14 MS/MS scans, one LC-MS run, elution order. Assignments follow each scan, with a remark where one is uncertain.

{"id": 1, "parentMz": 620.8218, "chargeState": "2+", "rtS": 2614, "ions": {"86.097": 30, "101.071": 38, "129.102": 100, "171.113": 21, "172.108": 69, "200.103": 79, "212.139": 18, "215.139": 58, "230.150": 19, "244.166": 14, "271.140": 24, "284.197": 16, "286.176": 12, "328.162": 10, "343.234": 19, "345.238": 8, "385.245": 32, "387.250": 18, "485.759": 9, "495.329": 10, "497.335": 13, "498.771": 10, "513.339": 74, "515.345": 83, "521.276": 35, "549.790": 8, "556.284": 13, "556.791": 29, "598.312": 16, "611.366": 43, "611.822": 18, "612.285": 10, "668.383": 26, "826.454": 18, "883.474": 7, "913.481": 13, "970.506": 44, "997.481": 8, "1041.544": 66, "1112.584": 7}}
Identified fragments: a1 at 101.071; y1-H2O at 129.102; a2 at 172.108; b2 at 200.103; y2 at 244.166; b3 at 271.140; b4 at 328.162; y9^2 at 485.759; y10^2 at 521.276; y11^2 at 556.791; y5 at 611.366; prec-H2O^2 at 611.822; y7 at 826.454; y8 at 913.481; y9 at 970.506; b10 at 997.481; y10 at 1041.544; y11 at 1112.584
Putative peptide: [+57.0215]-AAAGSSQPNRPK - 75% / none of these - 25%
Observed mass: 1239.629 Da

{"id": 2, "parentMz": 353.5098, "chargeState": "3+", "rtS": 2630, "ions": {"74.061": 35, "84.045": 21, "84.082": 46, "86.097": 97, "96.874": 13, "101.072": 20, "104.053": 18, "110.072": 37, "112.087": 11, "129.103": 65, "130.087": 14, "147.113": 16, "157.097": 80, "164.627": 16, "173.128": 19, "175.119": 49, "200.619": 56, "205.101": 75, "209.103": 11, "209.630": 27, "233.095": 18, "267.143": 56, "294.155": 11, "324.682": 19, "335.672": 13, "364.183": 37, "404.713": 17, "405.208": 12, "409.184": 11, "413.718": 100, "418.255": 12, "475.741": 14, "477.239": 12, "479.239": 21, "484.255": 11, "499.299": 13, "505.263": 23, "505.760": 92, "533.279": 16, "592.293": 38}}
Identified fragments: a1 at 74.061; M immonium at 104.053; H immonium at 110.072; R-NH3 immonium at 112.087; internal VG-CO at 129.103; internal VG at 157.097; y1 at 175.119; a2 at 205.101; y3^2 at 209.630; b2 at 233.095; y4^2 at 267.143; internal VGH at 294.155; y5^2 at 335.672; y6^2 at 364.183; y7-H2O^2 at 404.713; y7-NH3^2 at 405.208; internal VGHN[+0.9840] at 409.184; y7^2 at 413.718; y3 at 418.255; y8^2 at 479.239; y4 at 533.279
Putative peptide: TMVGHN[+0.9840]SRR - 99%
Share of listed intensity explained: 57% | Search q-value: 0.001 | Observed mass: 1057.508 Da

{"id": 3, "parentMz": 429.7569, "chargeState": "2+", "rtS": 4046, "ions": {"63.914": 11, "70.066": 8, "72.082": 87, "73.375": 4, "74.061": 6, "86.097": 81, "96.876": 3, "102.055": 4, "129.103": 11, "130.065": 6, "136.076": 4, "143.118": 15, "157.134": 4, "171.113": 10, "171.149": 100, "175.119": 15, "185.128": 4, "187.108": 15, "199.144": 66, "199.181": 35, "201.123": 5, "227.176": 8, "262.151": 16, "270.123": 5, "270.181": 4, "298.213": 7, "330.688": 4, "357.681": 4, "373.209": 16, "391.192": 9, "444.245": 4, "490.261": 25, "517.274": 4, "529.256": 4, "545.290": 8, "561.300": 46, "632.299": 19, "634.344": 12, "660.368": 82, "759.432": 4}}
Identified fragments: V immonium at 72.082; E immonium at 102.055; internal VA-CO at 143.118; internal VA at 171.113; a2 at 171.149; y1 at 175.119; b2 at 199.144; y2 at 262.151; internal VVA at 270.181; b3 at 298.213; y6^2 at 330.688; y3 at 391.192; y4 at 490.261; y5 at 561.300; y6 at 660.368; y7 at 759.432
Putative peptide: VVVAVESR - 99%
Share of listed intensity explained: 64% | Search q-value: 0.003 | Observed mass: 857.499 Da

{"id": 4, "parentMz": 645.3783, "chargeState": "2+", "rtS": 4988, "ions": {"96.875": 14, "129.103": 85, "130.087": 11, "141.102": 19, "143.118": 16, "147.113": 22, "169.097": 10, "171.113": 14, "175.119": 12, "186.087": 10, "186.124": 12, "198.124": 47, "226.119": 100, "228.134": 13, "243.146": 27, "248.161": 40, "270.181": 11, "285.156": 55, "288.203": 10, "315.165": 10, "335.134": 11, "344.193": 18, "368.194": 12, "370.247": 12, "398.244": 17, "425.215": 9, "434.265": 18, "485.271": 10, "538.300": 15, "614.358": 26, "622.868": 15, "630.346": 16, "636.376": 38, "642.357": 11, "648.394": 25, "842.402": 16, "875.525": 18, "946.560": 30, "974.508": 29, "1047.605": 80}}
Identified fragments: y1-H2O at 129.103; y1-NH3 at 130.087; y1 at 147.113; internal AN at 186.087; b2-NH3 at 226.119; internal NI at 228.134; b2 at 243.146; y2 at 248.161; b3 at 344.193; y4 at 434.265; a6 at 614.358; prec-H2O^2 at 636.376; b6 at 642.357; y6 at 648.394; y8 at 875.525; y9 at 946.560; y10 at 1047.605
Putative peptide: GK[+57.0215]TANITLSVTK - 40% / [+57.0215]-GKTANITLSVTK - 30% / none of these - 30%
Observed mass: 1288.742 Da

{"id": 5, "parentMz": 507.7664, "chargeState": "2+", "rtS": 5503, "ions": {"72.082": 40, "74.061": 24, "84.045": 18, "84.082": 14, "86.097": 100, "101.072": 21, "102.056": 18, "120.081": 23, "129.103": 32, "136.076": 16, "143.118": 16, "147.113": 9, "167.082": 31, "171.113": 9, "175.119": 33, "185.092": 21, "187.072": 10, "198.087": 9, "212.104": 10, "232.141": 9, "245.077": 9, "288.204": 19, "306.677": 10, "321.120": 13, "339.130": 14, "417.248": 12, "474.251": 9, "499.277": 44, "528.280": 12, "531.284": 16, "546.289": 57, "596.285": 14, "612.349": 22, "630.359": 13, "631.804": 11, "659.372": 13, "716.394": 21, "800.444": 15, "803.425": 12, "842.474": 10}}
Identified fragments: E-H2O immonium at 84.045; L/I immonium at 86.097; Q immonium at 101.072; E immonium at 102.056; y1 at 175.119; b2 at 212.104; y2 at 288.204; b4-NH3 at 339.130; y3 at 417.248; y4-H2O at 528.280; y4 at 546.289; y5 at 659.372; y6 at 716.394; y7 at 803.425
Putative peptide: [+26.0157]-QGSGIEELR - 85% / none of these - 15%
Share of listed intensity explained: 45% | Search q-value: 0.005 | Observed mass: 1013.518 Da

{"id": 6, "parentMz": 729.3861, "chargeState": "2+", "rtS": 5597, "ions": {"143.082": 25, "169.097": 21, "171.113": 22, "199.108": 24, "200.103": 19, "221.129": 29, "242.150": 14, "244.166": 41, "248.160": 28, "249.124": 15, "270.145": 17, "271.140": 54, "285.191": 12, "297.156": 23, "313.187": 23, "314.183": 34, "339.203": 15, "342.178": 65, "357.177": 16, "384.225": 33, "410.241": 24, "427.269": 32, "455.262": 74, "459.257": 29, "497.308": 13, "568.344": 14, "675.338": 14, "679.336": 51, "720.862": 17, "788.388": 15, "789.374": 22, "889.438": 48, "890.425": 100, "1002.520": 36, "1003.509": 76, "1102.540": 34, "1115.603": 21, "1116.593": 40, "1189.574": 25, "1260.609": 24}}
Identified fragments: b2 at 143.082; internal AAG at 200.103; internal GAL at 242.150; y2 at 244.166; b4 at 271.140; internal AGAL at 313.187; a5 at 314.183; b5 at 342.178; a6 at 427.269; b6 at 455.262; y4 at 459.257; b7 at 568.344; y6 at 675.338; y7 at 789.374; y8 at 890.425; y9 at 1003.509; y10 at 1116.593
Putative peptide: AAAGALITNTN[+0.9840]SQPK - 90% / AAAGALITN[+0.9840]TNSQPK - 5%
Share of listed intensity explained: 55% | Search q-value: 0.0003 | Observed mass: 1456.758 Da

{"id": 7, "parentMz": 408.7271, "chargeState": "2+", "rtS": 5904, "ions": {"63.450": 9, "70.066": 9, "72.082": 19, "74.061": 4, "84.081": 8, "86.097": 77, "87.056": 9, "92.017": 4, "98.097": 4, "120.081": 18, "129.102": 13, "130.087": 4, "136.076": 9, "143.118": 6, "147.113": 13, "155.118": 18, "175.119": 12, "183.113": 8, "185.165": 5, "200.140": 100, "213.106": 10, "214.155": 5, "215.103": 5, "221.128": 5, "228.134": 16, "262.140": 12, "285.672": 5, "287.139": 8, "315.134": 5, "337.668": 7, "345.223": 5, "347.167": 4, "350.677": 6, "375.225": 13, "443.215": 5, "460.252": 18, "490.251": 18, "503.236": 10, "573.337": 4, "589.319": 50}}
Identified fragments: V immonium at 72.082; K-NH3 immonium at 84.081; L/I immonium at 86.097; a1 at 87.056; y1-H2O at 129.102; y1-NH3 at 130.087; y1 at 147.113; a2 at 200.140; internal VD at 215.103; b2 at 228.134; y2 at 262.140; y3 at 375.225; internal VDLD at 443.215; y4 at 490.251; y5 at 589.319
Putative peptide: [+57.0215]-GLVDLDK - 65% / none of these - 35%
Observed mass: 815.440 Da

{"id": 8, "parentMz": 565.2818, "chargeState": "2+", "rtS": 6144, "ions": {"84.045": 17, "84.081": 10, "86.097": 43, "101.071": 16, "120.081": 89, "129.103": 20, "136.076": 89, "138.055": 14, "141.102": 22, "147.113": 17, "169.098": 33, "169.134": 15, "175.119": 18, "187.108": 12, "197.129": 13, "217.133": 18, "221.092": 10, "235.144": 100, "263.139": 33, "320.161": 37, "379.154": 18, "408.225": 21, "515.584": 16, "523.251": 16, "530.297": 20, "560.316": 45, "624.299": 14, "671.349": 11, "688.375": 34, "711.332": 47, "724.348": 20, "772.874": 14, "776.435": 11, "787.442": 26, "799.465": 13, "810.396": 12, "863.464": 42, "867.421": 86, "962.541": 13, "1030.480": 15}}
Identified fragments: K-NH3 immonium at 84.081; F immonium at 120.081; y1-H2O at 129.103; Y immonium at 136.076; y1 at 147.113; internal VS-H2O at 169.098; internal VS at 187.108; internal YG at 221.092; a2 at 235.144; b2 at 263.139; b3 at 320.161; y3 at 408.225; y4 at 523.251; y5 at 624.299; y6 at 711.332; y7 at 810.396; y8 at 867.421; y9 at 1030.480
Putative peptide: VYGVSTN[+0.9840]NFK - 95%
Share of listed intensity explained: 59% | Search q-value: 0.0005 | Observed mass: 1128.549 Da

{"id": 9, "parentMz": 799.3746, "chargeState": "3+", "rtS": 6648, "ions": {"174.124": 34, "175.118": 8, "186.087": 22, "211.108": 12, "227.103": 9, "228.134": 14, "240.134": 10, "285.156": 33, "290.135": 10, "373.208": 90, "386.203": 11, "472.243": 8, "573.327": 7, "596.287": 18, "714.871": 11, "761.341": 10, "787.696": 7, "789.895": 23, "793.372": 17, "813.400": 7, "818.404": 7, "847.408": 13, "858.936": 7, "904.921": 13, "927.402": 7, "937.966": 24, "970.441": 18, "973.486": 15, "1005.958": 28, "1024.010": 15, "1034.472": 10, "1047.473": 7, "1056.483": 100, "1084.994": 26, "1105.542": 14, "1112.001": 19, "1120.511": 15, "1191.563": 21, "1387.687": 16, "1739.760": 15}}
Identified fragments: none made
Putative peptide: none found
Observed mass: 2395.102 Da

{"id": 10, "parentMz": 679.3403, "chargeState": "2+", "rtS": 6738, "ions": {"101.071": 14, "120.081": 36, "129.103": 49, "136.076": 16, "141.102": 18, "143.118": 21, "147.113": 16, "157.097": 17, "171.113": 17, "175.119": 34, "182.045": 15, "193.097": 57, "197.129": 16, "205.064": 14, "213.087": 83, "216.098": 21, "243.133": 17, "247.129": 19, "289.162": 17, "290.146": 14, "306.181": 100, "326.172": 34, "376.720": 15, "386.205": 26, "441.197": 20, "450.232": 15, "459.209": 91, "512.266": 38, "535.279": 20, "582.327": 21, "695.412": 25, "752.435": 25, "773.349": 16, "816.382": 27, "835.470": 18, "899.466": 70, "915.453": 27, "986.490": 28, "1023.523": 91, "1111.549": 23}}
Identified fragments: y2 at 247.129; internal PDL at 326.172; b7^2 at 376.720; b3 at 386.205; y4-H2O at 441.197; b8^2 at 450.232; y4 at 459.209; b5 at 582.327; b6 at 695.412; b7 at 752.435; b8-CH4SO at 835.470; b8 at 899.466; b10 at 1111.549
Putative peptide: KAE[+57.0215]PVLGM[+15.9949]PDLD - 60% / K[+57.0215]AEPVLGM[+15.9949]PDLD - 5% / [+57.0215]-KAEPVLGM[+15.9949]PDLD - 5% / none of these - 30%
Observed mass: 1356.666 Da

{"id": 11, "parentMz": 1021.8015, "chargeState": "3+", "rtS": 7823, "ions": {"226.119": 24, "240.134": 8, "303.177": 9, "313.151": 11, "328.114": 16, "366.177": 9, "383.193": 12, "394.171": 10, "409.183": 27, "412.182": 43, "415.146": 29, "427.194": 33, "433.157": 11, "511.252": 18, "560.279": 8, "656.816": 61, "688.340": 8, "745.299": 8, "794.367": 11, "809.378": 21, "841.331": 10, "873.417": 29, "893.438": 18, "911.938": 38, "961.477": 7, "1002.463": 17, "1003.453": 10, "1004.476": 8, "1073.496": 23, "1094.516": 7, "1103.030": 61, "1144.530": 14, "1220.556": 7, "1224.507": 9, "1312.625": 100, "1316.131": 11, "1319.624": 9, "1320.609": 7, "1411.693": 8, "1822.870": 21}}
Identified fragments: internal PQ at 226.119; internal PAA at 240.134; y2 at 303.177; internal SPQ at 313.151; internal ADVP at 383.193; internal PGAAD at 412.182; internal PQSN at 427.194; internal PGAADV at 511.252; y4 at 560.279; y12^2 at 656.816; y5 at 688.340; y7 at 873.417; y18^2 at 911.938; y19^2 at 961.477; y8 at 1002.463; y9 at 1073.496; y10 at 1144.530; b12-NH3 at 1224.507; y12 at 1312.625; y13 at 1411.693; y18 at 1822.870
Putative peptide: [+43.0058]-TDSSPQSNPNAVPGAADVPAAAEGQQQEQR - 30% / none of these - 70%
Observed mass: 3062.383 Da

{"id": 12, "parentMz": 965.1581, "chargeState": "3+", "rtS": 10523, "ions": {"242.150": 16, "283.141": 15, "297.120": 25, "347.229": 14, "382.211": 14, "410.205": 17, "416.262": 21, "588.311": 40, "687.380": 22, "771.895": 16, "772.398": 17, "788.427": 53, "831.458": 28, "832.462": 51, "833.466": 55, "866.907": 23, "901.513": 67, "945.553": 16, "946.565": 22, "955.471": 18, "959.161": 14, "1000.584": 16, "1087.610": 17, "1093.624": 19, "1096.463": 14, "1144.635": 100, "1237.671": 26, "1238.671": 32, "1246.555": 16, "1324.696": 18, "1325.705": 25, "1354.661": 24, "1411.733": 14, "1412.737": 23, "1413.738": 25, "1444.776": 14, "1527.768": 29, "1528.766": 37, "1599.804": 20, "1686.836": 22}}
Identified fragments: none made
Putative peptide: no peptide assigned
Observed mass: 2892.452 Da

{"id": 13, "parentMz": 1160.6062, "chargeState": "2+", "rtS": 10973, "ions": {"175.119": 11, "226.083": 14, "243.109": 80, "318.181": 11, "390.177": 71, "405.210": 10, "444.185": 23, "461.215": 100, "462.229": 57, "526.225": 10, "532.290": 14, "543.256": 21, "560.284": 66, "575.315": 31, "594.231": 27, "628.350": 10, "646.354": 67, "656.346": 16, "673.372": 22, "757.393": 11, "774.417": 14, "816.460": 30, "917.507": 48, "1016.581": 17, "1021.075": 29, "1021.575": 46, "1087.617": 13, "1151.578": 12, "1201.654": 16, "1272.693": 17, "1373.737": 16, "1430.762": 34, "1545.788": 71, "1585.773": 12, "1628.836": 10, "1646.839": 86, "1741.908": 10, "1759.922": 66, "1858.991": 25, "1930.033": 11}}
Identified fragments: b2-NH3 at 226.083; b2 at 243.109; internal FAV at 318.181; b3 at 390.177; y4 at 405.210; b4-NH3 at 444.185; b4 at 461.215; y5 at 462.229; a5 at 532.290; b5-NH3 at 543.256; b5 at 560.284; y6 at 575.315; y7 at 646.354; b6-NH3 at 656.346; b6 at 673.372; b7-NH3 at 757.393; b7 at 774.417; y9 at 816.460; y10 at 917.507; y11 at 1016.581; y12 at 1087.617; y13 at 1201.654; y14 at 1272.693; y15 at 1373.737; y16 at 1430.762; y17 at 1545.788; y18-H2O at 1628.836; y18 at 1646.839; y19-H2O at 1741.908; y19 at 1759.922; y20 at 1858.991; y21 at 1930.033
Putative peptide: NQFAVLTN[+0.9840]GTANAVTGIALGGSNK as its M+1 isotope - 90%
Share of listed intensity explained: 87% | Observed mass: 2319.198 Da (M+1 peak)

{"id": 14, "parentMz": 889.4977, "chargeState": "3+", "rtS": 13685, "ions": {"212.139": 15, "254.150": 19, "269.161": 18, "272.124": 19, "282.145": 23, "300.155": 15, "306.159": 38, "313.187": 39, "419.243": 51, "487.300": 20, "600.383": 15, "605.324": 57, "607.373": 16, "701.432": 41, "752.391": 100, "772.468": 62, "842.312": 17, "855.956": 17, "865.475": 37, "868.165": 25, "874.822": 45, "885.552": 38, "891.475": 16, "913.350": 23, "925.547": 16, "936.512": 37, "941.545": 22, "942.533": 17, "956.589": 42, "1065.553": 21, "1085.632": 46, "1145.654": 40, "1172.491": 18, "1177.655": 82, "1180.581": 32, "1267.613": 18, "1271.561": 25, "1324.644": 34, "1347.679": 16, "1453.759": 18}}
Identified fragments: b3 at 313.187; y4 at 487.300; y5 at 600.383; y11^2 at 607.373; y6 at 701.432; y7 at 772.468; b15^2 at 855.956; prec-CH4SO^3 at 868.165; y8 at 885.552; b16^2 at 891.475; y17^2 at 942.533; y9 at 956.589; y10 at 1085.632; y21-CH4SO^2 at 1145.654; y21^2 at 1177.655; b13 at 1453.759
Putative peptide: [+26.0157]-TGKPLM[+15.9949]IIAEDIEKEALATLVVNR - 35% / none of these - 65%
Observed mass: 2665.471 Da

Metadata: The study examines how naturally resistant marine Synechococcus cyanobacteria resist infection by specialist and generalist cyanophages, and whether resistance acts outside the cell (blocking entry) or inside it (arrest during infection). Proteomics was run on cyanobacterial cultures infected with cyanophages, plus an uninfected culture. Conditions of this sample: organism: Synechococcus; treatment: cyanophage infection. Enzymatic digestion was performed using trypsin. MS2 spectra: HCD, acquired on Q Exactive.